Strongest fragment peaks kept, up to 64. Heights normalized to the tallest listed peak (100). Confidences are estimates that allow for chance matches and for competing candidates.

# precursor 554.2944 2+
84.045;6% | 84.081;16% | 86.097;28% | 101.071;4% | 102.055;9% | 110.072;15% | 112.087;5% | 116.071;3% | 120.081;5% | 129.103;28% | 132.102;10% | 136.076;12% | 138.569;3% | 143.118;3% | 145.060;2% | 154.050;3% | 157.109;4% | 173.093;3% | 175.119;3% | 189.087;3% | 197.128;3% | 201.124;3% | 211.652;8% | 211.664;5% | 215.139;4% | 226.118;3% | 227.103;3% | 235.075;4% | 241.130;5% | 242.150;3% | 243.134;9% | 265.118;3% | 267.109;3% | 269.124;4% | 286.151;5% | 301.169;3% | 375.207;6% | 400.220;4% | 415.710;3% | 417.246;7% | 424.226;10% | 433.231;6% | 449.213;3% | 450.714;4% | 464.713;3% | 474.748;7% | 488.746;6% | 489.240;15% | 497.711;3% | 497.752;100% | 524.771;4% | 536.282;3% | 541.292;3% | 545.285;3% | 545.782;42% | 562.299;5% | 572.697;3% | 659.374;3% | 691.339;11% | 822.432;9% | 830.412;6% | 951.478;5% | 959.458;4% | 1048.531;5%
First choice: REYLEREL (0.99)
Elemental formula: C48H78N14O16
Precursor mass error: +2.0 ppm
Intensity explained: 40%
Species: Homo sapiens
Explained peaks:
immonium E-H2O	84.045
immonium L/I	86.097
immonium E	102.055
immonium R-NH3	112.087
y1	132.102
immonium Y	136.076
y2-H2O	243.134
b2-NH3	269.124
b2	286.151
y3-NH3	400.220
b6-NH3++	415.710
y3	417.246
b6++	424.226
b3	449.213
b7++	488.746
prec-H2O++	545.285
prec-NH3++	545.782
b4	562.299
y5	659.374
b5	691.339
y6	822.432
b6-NH3	830.412
y7	951.478
b7-NH3	959.458

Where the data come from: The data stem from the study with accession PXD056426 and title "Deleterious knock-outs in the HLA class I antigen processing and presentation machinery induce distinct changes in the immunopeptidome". Biological source: Homo sapiens. Recorded for this sample: strain: HAP1; material: cultured cells; extract: HLA class I immunopeptides (W6/32 immunoprecipitation). The peptides under study were measured in the absence of a protease digestion step. The mass spectrometer used was Q Exactive HF, with HCD as the fragmentation method.